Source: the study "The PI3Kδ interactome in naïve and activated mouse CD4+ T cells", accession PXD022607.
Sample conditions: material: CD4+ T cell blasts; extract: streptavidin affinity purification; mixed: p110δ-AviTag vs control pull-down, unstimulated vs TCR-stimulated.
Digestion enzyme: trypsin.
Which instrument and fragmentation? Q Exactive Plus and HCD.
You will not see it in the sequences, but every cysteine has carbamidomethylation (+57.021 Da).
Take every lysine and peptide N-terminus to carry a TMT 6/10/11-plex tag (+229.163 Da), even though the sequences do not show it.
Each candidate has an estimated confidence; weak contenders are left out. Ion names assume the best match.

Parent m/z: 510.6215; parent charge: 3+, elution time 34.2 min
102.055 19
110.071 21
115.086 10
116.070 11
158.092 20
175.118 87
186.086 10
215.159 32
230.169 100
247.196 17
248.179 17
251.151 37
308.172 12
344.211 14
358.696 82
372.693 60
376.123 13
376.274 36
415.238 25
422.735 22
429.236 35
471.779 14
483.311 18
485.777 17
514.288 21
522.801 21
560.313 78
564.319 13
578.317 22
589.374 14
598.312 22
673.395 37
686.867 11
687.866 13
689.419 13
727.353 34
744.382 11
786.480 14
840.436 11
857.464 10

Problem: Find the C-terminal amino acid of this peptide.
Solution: R = arginine.

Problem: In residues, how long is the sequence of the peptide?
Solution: It has 11 residues.

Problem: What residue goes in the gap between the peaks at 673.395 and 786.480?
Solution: gap=113.085; residue=leucine or isoleucine (L/I); residue mass=113.084

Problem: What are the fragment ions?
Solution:
| m/z | ion |
|---|---|
| 175.118 | y1 |
| 560.313 | y5 |
| 673.395 | y6 |
| 786.480 | y7 |
| 251.151 | b2^2 |
| 308.172 | b3^2 |
| 744.382 | b4 |
| 372.693 | b4^2 |
| 857.464 | b5 |
| 429.236 | b5^2 |
| 485.777 | b6^2 |
| 514.288 | b7^2 |
| 578.317 | b8^2 |
| 158.092 | y1-NH3 |
| 598.312 | b3-NH3 |
| 727.353 | b4-NH3 |
| 840.436 | b5-NH3 |
| 186.086 | int GQ |
| 102.055 | immonium E |
| 230.169 | whole tag |

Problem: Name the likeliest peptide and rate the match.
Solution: RDNELIGQTVR
Estimated probability: 0.99
Runners-up: none found

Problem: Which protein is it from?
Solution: Transcription elongation factor SPT5 (Supt5h, O55201), residues 695 to 705.

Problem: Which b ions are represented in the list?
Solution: b2, b3, b4, b5, b6, b7 and b8.

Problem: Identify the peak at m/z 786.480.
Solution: m/z 786.480 is y7: the last 7 residues (LIGQTVR), charge 1+.